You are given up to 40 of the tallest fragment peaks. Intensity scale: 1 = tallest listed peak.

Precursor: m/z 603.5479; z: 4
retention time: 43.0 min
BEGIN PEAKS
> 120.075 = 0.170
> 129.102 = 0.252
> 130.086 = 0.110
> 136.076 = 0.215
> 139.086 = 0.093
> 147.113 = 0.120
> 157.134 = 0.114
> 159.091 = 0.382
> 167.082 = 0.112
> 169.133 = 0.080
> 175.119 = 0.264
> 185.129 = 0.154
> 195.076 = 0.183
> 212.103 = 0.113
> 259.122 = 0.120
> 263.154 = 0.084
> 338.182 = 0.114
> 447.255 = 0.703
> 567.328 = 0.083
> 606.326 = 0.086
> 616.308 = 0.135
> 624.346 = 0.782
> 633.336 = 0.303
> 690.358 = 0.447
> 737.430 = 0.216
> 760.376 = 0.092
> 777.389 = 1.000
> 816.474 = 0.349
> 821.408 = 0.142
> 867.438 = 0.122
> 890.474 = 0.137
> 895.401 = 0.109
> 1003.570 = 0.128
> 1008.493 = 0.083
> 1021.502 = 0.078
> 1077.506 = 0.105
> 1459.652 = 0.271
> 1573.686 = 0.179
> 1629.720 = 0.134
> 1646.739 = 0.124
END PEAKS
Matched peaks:
y1 +R	175.119
y2 +Y	338.182
y4 +TK	567.328
y5 +G	624.346
y6 +L	737.430
b16	1459.652
b17 +N	1573.686
Imm-Y	136.076
Sequence: LPNTLSGGGGNVPAADNTLGTKYR + a calcium ion in place of two protons (+37.947 Da) (site open)
Probability correct: 0.40
Lower-ranked matches: none in contention

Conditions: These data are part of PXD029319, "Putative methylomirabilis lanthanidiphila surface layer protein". This one is from Candidatus Methylomirabilis lanthanidiphila. Sample details: material: enriched S-layer patches from bioreactor enrichment culture; medium: nitrite mineral medium with methane; extract: S-layer enrichment (SDS boiling, ultracentrifugation). The digestion used trypsin. The peptides were measured on Q Exactive.